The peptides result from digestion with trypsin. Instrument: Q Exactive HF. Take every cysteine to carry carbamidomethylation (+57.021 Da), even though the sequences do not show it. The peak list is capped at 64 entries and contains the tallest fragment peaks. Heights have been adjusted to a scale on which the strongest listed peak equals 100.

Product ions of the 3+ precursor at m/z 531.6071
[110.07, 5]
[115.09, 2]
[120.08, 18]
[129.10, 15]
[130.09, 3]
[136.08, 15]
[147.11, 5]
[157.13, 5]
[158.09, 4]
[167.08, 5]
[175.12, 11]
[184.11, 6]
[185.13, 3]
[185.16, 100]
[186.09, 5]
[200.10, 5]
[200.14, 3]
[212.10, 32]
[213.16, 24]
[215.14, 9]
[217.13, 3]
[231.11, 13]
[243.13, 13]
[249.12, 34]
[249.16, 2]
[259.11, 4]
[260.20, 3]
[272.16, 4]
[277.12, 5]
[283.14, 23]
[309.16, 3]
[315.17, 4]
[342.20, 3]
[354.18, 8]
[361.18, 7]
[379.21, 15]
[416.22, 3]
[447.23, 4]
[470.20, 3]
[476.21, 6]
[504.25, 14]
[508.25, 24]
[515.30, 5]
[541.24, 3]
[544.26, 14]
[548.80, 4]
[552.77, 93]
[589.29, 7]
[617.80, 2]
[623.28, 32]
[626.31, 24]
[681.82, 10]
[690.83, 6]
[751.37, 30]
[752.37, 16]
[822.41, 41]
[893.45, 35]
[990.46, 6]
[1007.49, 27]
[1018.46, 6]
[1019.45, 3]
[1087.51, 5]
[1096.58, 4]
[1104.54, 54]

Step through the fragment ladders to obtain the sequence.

The precursor, m/z 531.6071 with charge state 3+, has neutral mass 1591.799 Da.

Series: y; read from: C-terminus; start: water plus a proton (19.018):
y1 175.12: +156.10 = R
y3 379.21: +204.09 = possibly F + G
y4 508.25: +129.04 = E
y5 623.28: +115.03 = D
y6 751.37: +128.09 = K
y7 822.41: +71.04 = A
y8 893.45: +71.04 = A
y9 1007.49: +114.04 = N
y10 1104.54: +97.05 = P
How far from the last y ion to MH+? 488.27 = an unassigned stretch

b ladder as read from the N-terminus, with a proton (1.007) as the base:
b2 213.16: +212.15 = possibly L/I + V
b3 342.20: +129.04 = E

Given the precursor mass, the b ion at 342.20 and the y ion at 1104.54 break bonds that are 147.07 apart: F

What the steps support is [212.15 Da]EFPNAAKDE[204.09 Da]R; they leave the rest open.

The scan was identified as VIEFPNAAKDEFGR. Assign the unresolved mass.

212.15: VI, 212.152 by calculation
204.09: FG, 204.090 by calculation
Its calculated mass is 1591.799 Da, and the precursor gives 1591.799.

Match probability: 0.99
Interpreted peaks: 120.08 = immonium F, 158.09 = y1-NH3, 175.12 = y1, 184.11 = int. PN-CO, 185.16 = a2, 186.09 = int. NA, 200.14 = int. AK, 212.10 = int. PN, 213.16 = b2, 215.14 = int. IE-CO, 243.13 = int. IE, 249.12 = int. EF-CO, 259.11 = int. EF-H2O, 277.12 = int. EF, 283.14 = int. PNA, 315.17 = int. AKD, 342.20 = b3, 354.18 = int. PNAA, 379.21 = y3, 447.23 = y8²⁺, 504.25 = y9²⁺, 508.25 = y4, 544.26 = y10-NH3²⁺, 552.77 = y10²⁺, 623.28 = y5, 626.31 = y11²⁺, 681.82 = y12-H2O²⁺, 690.83 = y12²⁺, 751.37 = y6, 822.41 = y7, 893.45 = y8, 990.46 = y9-NH3, 1007.49 = y9, 1087.51 = y10-NH3, 1104.54 = y10